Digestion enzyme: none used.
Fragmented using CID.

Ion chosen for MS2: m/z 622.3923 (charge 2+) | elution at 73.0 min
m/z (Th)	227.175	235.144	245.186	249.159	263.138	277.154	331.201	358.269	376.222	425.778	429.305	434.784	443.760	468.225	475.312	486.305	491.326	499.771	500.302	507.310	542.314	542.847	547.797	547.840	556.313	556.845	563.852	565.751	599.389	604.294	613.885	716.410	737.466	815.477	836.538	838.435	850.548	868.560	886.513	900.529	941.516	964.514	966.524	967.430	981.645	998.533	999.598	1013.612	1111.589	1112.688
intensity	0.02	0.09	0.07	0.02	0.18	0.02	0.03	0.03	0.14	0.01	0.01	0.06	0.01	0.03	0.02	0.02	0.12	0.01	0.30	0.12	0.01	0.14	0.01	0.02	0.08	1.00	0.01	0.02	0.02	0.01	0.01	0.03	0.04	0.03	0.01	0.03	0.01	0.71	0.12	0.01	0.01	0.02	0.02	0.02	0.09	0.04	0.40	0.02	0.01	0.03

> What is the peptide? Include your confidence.
VYIPSRVALIL
Assignment confidence: near certain
Alternatives: none

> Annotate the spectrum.
227.175 y2-H2O | 235.144 a2 | 245.186 y2 | 249.159 int(YI-CO) | 263.138 b2 | 277.154 int(YI) | 358.269 y3 | 376.222 b3 | 425.778 y8-H2O^2 | 429.305 y4 | 434.784 y8^2 | 443.760 b8^2 | 491.326 y9^2 | 500.302 b9^2 | 547.840 b10-H2O^2 | 556.845 b10^2 | 563.852 y10-H2O^2 | 716.410 b6 | 815.477 b7 | 850.548 y8-H2O | 868.560 y8 | 886.513 b8 | 981.645 y9 | 999.598 b9 | 1112.688 b10

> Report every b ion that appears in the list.
b2, b3, b6, b7, b8, b9 and b10.